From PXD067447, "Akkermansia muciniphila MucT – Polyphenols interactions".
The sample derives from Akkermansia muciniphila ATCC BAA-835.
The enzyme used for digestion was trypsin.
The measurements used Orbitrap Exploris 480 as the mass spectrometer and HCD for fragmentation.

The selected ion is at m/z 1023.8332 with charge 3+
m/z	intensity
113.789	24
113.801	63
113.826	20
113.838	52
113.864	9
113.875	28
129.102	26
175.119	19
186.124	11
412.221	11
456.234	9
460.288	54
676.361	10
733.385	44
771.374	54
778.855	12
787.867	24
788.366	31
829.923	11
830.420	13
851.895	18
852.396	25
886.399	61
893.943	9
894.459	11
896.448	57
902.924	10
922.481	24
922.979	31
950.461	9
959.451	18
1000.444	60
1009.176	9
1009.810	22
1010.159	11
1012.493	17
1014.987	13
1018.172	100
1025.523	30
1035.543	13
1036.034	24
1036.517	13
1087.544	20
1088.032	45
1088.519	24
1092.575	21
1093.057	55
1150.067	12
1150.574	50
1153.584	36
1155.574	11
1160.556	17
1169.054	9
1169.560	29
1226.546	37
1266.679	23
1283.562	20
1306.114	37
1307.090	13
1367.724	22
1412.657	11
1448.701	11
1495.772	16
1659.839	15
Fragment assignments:
y1 +R 175.12
y4 +LTA 460.29
y6 +TD 676.36
y7 +G 733.39
y8 +Y 896.45
y10 +EK 1153.58
y11 +L 1266.68
y12 +T 1367.72
y13 +Q 1495.77
y14 2+ +Y 829.92
y16 2+ +GK 922.48
y18 2+ +PE 1035.54
y20 2+ +DN 1150.07
b4 456.23
b7 +VTD 771.37
b8 +D 886.40
b9 +N 1000.44
b11 +PE 1226.55
b12 +G 1283.56
b14 2+ +KY 787.87
b15 2+ +Q 851.90
b19 2+ 1087.54
b20 2+ +Y 1169.05
b25 2+ 1412.66
b14-H2O 2+ 778.86
b20-NH3 2+ 1160.56
parent-NH3 3+ 1018.17
internal GK 186.12
internal PEGK 412.22
b14 2+ 13C 788.37
y14 2+ 13C 830.42
b15 2+ 13C 852.40
y16 2+ 13C 922.98
ID: GNQRVTDDNPEGKYQTLEKYGTDLTAR (firm, 99%)
Mass error: -0.7 ppm | Share of listed intensity explained: 56% | Backbone bonds with an ion: 17 of 26 | Source protein: Chaperone protein ClpB (clpB, B2UQD4) | Organism: Akkermansia muciniphila | Measured neutral mass: 3068.478 Da | Stretches of unproven order: G1-R4, V5-D7, P10-E11, E18-K19, T22-D23, L24-T25